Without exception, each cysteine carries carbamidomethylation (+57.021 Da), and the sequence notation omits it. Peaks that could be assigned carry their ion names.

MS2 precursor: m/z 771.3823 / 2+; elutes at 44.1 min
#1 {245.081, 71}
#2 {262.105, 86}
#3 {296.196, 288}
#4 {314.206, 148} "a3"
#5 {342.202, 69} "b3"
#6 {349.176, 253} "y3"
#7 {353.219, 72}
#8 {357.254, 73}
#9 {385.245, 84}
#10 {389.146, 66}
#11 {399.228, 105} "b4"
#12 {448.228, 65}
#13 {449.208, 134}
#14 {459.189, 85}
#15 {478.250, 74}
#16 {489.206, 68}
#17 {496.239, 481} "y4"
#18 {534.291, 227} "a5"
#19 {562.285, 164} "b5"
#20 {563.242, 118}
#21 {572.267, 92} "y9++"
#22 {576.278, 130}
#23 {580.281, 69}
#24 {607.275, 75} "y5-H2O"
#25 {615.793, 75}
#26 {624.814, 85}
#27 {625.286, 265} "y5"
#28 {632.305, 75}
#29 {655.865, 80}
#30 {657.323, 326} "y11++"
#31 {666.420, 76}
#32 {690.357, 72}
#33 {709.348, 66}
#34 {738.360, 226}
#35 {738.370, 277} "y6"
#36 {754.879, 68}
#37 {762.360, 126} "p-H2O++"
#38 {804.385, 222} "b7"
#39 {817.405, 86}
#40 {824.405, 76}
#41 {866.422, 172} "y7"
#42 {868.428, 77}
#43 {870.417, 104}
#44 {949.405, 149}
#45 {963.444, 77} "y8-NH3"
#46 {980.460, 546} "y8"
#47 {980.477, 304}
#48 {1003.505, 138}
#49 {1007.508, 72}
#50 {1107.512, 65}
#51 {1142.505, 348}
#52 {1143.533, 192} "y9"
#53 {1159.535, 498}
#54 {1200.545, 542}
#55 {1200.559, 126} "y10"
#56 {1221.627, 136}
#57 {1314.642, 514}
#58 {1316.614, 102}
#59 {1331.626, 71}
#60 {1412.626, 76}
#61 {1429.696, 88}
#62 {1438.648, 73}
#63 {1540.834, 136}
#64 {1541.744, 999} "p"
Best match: LDLGYNQIQ[Deamidated]FSDK
ID confidence: 0.99
Modified residues: deamidation on Q9; Formula: C69H104N16O24; Calculated monoisotopic mass: 1540.7409 Da; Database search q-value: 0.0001; Order not fixed by the main ion series: L1-D2, S11-K13

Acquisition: Taxonomy: Chryseobacterium nematophagum. Recorded for this sample: material: culture supernatant (secreted proteins); genotype: wild type; time: overnight culture; extract: TCA precipitation. The proteins were cleaved with trypsin. Source instrument: timsTOF HT.